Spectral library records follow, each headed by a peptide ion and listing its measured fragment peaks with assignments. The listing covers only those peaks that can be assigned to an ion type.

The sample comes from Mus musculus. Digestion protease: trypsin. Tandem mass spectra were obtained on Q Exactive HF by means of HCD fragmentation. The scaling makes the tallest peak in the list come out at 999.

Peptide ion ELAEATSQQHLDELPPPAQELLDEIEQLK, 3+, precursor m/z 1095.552
129.102	82	y1-H2O
130.086	66	y1-NH3
147.112	100	y1
167.117	54	internal PP-CO
195.113	70	internal PP
201.086	119	internal AE
215.139	210	a2
243.133	145	b2
245.076	57	internal DE
260.196	85	y2
272.124	50	internal AEA
296.161	74	b3-H2O
314.170	77	b3
363.202	84	internal PPPA
388.254	86	y3
394.209	51	internal PPAQ
491.259	65	internal PPPAQ
517.298	100	y4
597.283	51	b6-H2O
620.302	94	internal PPPAQE
630.385	57	y5
726.835	59	b13++
759.426	114	y6
763.410	59	y13++
811.933	601	y14++
860.459	999	y15++
874.448	152	y7
987.537	113	y8
1100.615	108	y9
1208.585	79	b11
1229.662	101	y10
1323.617	189	b12
1428.751	66	y12
1434.640	138	b13-H2O
1452.655	354	b13
1525.809	318	y13
1537.751	119	a14
1547.734	133	b14-H2O
1565.740	584	b14
1622.864	371	y14
1719.917	253	y15
Confidence: firm, 99%

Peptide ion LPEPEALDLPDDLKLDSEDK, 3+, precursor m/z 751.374
129.102	934	y1-H2O
130.086	267	y1-NH3
147.112	400	y1
183.149	524	a2
211.143	537	b2
262.139	446	y2
298.139	665	internal PEA
300.153	252	internal ALD
328.112	282	internal PDD
340.186	310	b3
441.198	159	internal DLPD
478.212	335	y4
526.249	616	internal PEALD
569.290	115	internal PDDLK
593.238	228	y5
637.317	178	b6
637.806	489	y11++
638.311	518	y11++ isotope
639.331	191	internal PEALDL
694.343	158	y12++
706.324	529	y6
834.420	222	y7
843.919	156	y15++
865.420	535	b8
947.509	224	y8
956.972	332	y17++
978.500	103	b9
1062.520	147	y9
1177.550	157	y10
1274.609	999	y11
1387.695	183	y12
1502.718	167	y13
Confidence: firm, 99%

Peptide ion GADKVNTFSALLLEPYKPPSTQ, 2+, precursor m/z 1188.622
147.077	15	y1
233.128	17	internal PY-CO
244.128	82	internal DK
261.123	33	internal PY
292.163	23	internal YK
354.176	23	b4-H2O
372.186	24	b4
383.189	26	internal PPST
389.217	159	internal PYK
432.205	69	y4
443.260	18	a5
453.244	72	b5-H2O
454.230	13	b5-NH3
471.253	111	b5
511.250	27	y5-H2O
529.259	999	y5
585.300	18	b6
657.357	100	y6
686.346	19	b7
917.470	165	y8
918.472	167	y8 isotope
1028.511	26	y9-H2O
1029.492	22	y9-NH3
1046.502	50	y9
1104.571	60	b11
1159.595	25	y10
1200.623	21	b12-NH3
1217.643	71	b12
1272.680	22	y11
1273.693	29	y11 isotope
1330.721	23	b13
1442.753	17	b14-NH3
1459.760	58	b14
1543.821	23	y14
1544.811	30	y14 isotope
1690.890	20	y15
Confidence: firm, 99%

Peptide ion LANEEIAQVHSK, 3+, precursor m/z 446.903
129.102	945	y1-H2O
130.086	474	y1-NH3
147.112	999	y1
157.133	478	a2
185.128	245	b2
234.144	294	y2
315.128	102	internal ANE
353.193	126	y3-H2O
371.202	483	y3
470.273	233	y4
598.331	140	y5
651.348	180	y6-H2O
669.367	556	y6
782.458	209	y7
911.492	119	y8
Confidence: firm, 99%

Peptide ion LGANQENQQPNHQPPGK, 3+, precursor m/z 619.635
129.102	486	y1-H2O
130.086	148	y1-NH3
143.117	50	a2
147.113	247	y1
171.112	443	b2
204.134	45	y2
242.149	92	b3
243.107	190	internal GAN
284.160	53	y3-NH3
301.187	279	y3
354.139	87	internal NQE-H2O
372.151	50	internal NQE
380.227	57	y4-H2O
398.239	999	y4
437.729	51	y8++
477.221	169	internal QPNH
687.324	104	y12++
751.361	104	y13++
874.451	312	y8
Confidence: firm, 99%